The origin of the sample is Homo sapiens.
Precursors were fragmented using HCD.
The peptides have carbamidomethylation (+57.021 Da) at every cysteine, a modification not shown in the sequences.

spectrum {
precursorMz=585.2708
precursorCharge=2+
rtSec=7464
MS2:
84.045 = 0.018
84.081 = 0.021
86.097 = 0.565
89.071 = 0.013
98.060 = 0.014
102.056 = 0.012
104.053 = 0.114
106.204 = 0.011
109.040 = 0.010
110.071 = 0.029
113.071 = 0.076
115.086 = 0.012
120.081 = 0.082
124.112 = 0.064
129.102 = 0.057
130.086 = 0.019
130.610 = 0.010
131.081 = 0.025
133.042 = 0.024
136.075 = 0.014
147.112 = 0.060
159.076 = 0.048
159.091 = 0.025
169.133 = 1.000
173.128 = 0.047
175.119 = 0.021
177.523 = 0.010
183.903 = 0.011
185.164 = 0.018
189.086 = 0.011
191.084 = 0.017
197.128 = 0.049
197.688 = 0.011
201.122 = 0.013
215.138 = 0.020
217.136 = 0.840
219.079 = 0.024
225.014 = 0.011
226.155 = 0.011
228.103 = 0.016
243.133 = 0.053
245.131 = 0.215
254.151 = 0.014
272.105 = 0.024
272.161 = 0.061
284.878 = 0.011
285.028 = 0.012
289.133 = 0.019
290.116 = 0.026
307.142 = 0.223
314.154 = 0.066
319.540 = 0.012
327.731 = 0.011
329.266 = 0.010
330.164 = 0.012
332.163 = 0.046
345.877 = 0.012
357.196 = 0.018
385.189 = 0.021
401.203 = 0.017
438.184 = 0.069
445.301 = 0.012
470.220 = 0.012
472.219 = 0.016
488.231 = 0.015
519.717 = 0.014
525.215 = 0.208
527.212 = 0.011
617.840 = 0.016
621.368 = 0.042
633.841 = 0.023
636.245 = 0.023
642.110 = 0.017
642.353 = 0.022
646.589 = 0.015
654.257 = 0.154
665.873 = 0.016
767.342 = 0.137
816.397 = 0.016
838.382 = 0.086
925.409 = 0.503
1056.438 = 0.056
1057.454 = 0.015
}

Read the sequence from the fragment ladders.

Given a precursor m/z of 585.2708 and a charge of 2+, the neutral mass equals 1168.527 Da.

Start at 19.018 (water plus a proton) and follow the y series from the C-terminus:
y1 147.112: +128.094 = K
y2 307.142: +160.030 = C(+57.02)
y3 438.184: +131.042 = M
y4 525.215: +87.031 = S
y5 654.257: +129.042 = E
y6 767.342: +113.085 = L/I
y7 838.382: +71.040 = A
y8 925.409: +87.027 = S
From the last y ion to the intact peptide (MH+): 244.13 = a gap that could be F + P, or L/I + M

Reading from the N-terminal end, the b series starts at a proton (1.007):
b2 245.131: +244.124 = a gap that could be F + P, or L/I + M
b3 332.163: +87.032 = S

The steps fix {244.124}SALESMCK, where a mass stands for residues that they leave open. Leu and Ile weigh the same, so both are written L.

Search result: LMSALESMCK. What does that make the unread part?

244.124: LM, 244.125 by calculation
Its calculated mass is 1168.529 Da, and the precursor gives 1168.527.

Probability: 99%
Assigned peaks: a2 (217.136) | immonium L/I (86.097) | y8 (925.409) | y2 (307.142) | b2 (245.131) | y4 (525.215) | y5 (654.257) | y6 (767.342) | immonium M (104.053) | y7 (838.382) | y3 (438.184) | b3-H2O (314.154) | int SAL (272.161) | y1 (147.112) | y1-H2O (129.102) | int LE (243.133) | int SA (159.076) | b3 (332.163) | y2-NH3 (290.116) | int SA-CO (131.081) | int MS (219.079) | immonium C(cam) (133.042) | y5-H2O (636.245) | b4-H2O (385.189) | immonium K-NH3 (84.081) | int LE-CO (215.138) | y1-NH3 (130.086) | y2-H2O (289.133) | immonium E-H2O (84.045) | int MS-CO (191.084) | int SALE (401.203) | int SAL-H2O (254.151) | immonium E (102.056) | int LES (330.164)